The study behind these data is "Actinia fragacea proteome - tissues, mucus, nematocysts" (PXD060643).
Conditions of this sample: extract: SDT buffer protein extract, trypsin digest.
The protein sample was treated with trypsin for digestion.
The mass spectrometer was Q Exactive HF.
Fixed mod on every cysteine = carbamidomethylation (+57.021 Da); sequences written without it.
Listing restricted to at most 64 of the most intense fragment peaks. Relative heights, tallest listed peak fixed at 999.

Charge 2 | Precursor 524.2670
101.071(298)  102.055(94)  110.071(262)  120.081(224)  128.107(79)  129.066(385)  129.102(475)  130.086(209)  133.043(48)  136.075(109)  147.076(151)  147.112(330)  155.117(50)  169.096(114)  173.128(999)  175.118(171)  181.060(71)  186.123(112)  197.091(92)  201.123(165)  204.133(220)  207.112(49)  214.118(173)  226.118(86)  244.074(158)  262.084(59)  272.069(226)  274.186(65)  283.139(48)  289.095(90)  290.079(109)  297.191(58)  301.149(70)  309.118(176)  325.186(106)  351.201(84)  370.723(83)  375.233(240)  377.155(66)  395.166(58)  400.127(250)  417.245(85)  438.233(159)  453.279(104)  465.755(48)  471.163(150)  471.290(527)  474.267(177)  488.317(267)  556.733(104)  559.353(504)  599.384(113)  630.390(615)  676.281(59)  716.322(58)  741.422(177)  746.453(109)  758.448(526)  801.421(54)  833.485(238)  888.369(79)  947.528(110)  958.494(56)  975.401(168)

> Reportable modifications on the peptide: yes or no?
No.

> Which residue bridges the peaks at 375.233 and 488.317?
Gap of 113.084 observed, consistent with residue mass 113.084 for leucine or isoleucine (L/I).

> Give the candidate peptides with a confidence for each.
ECQAALTVR
Estimated probability: 99%
Other possibilities: none

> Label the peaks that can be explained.
  175.118 y1
  274.186 y2
  375.233 y3
  488.317 y4
  559.353 y5
  630.390 y6
  758.448 y7
  290.079 b2
  471.290 y4-NH3
  741.422 y7-NH3
  370.723 y7-H2O++
  272.069 b2-H2O
  400.127 b3-H2O
  471.163 b4-H2O
  102.055 a1
  262.084 a2
  101.071 imm(Q)
  133.043 imm(C(cam))